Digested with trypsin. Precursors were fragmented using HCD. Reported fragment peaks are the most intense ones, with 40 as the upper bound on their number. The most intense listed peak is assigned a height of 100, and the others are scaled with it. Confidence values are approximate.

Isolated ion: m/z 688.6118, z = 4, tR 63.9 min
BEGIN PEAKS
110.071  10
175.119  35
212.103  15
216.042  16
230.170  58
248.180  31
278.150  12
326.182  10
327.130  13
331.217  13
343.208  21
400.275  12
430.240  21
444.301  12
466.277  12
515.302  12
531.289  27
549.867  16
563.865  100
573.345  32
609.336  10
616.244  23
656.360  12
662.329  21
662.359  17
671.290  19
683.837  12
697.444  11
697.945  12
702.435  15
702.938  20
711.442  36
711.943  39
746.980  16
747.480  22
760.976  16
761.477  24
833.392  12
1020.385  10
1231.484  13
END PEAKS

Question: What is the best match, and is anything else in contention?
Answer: [TMT6plex]-TLEPVK[TMT6plex]PPTVPNDY[Phospho]MTSPAR (confidence 0.99)

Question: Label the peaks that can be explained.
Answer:
  175.119 y1
  212.103 int PN
  216.042 Y(ph) immonium
  230.170 intact tag
  326.182 y3-NH3
  327.130 int PND
  331.217 b1
  343.208 y3
  430.240 y4
  444.301 b2
  531.289 y5
  563.865 b6^2
  573.345 b3
  616.244 y10^2
  662.329 y6
  702.435 b9-H2O^2
  702.938 b9-H2O^2 iso1
  711.442 b9^2
  711.943 b9^2 iso1
  760.976 b10^2
  761.477 b10^2 iso1
  1020.385 y8
  1231.484 y10

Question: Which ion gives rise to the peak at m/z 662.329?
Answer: For m/z 662.329, the assignment is y6: the last 6 residues (MTSPAR), charge 1+.